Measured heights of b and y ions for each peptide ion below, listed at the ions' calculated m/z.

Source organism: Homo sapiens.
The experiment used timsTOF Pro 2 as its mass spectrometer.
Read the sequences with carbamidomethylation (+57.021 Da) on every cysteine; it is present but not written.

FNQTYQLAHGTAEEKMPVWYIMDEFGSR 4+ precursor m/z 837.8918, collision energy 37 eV
- 262.119 [68] [b2]
- 319.172 [30] [y3]
- 390.177 [35] [b3]
- 421.179 [75] [y7^2]
- 466.241 [11] [y4]
- 491.225 [12] [b4]
- 552.267 [59] [b9^2]
- 595.283 [97] [y5]
- 652.292 [24] [y10^2]
- 654.288 [28] [b5]
- 701.827 [29] [y11^2]
- 710.310 [100] [y6]
- 731.341 [26] [b13^2]
- 750.353 [43] [y12^2]
- 841.351 [81] [y7]
- 925.431 [44] [b16^2]
- 944.442 [24] [y15^2]
- 954.435 [43] [y8]
- 1023.491 [56] [b18^2]
- 1044.482 [47] [y17^2]
- 1116.531 [28] [b19^2]
- 1117.498 [11] [y9]
- 1192.046 [45] [y20^2]
- 1198.062 [58] [b20^2]
- 1227.564 [12] [y21^2]
- 1254.604 [11] [b21^2]
- 1303.578 [12] [y10]
- 1348.136 [24] [y23^2]
- 1429.667 [12] [y24^2]
- 1499.699 [37] [y12]
- 1590.718 [15] [b14]

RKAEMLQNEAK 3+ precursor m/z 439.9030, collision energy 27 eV
- 218.150 [58] [y2]
- 243.145 [47] [b4^2]
- 285.203 [6] [b2]
- 308.665 [55] [b5^2]
- 347.193 [19] [y3]
- 356.240 [6] [b3]
- 365.207 [31] [b6^2]
- 417.213 [40] [y7^2]
- 461.235 [28] [y4]
- 485.283 [100] [b4]
- 550.779 [29] [b9^2]
- 589.294 [42] [y5]
- 616.324 [46] [b5]
- 702.378 [35] [y6]
- 729.408 [60] [b6]
- 833.419 [16] [y7]
- 857.466 [14] [b7]
- 971.509 [32] [b8]

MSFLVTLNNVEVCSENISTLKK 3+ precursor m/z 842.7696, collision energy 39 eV
- 275.208 [34] [y2]
- 366.148 [16] [b3]
- 388.292 [79] [y3]
- 479.232 [66] [b4]
- 576.372 [76] [y5]
- 578.301 [58] [b5]
- 639.840 [63] [y11^2]
- 810.917 [73] [y14^2]
- 924.480 [58] [y16^2]
- 932.541 [34] [y8]
- 975.004 [16] [y17^2]
- 1019.573 [74] [y9]
- 1024.538 [37] [y18^2]
- 1081.080 [100] [y19^2]
- 1179.604 [44] [y10]
- 1278.672 [47] [y11]
- 1407.715 [21] [y12]

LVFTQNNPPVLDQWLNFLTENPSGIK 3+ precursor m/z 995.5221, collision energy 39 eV
- 317.218 [40] [y3]
- 360.228 [13] [b3]
- 461.276 [26] [b4]
- 501.303 [25] [y5]
- 553.298 [100] [y10^2]
- 615.346 [23] [y6]
- 666.862 [37] [y12^2]
- 703.377 [21] [b6]
- 744.389 [9] [y7]
- 823.930 [35] [y14^2]
- 845.436 [37] [y8]
- 914.473 [43] [b8]
- 958.520 [9] [y9]
- 1011.526 [50] [b9]
- 1036.047 [21] [y18^2]
- 1084.573 [9] [y19^2]
- 1105.589 [39] [y10]
- 1110.594 [26] [b10]
- 1219.632 [14] [y11]
- 1332.716 [26] [y12]
- 1338.705 [24] [b12]
- 1466.764 [41] [b13]

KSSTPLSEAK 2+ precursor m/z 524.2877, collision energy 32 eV
- 303.166 [18] [b3]
- 404.214 [27] [b4]
- 434.225 [12] [y4]
- 547.309 [29] [y5]
- 614.351 [15] [b6]
- 644.361 [12] [y6]
- 701.383 [30] [b7]
- 745.409 [15] [y7]
- 830.425 [49] [b8]
- 901.463 [54] [b9]
- 919.473 [100] [y9]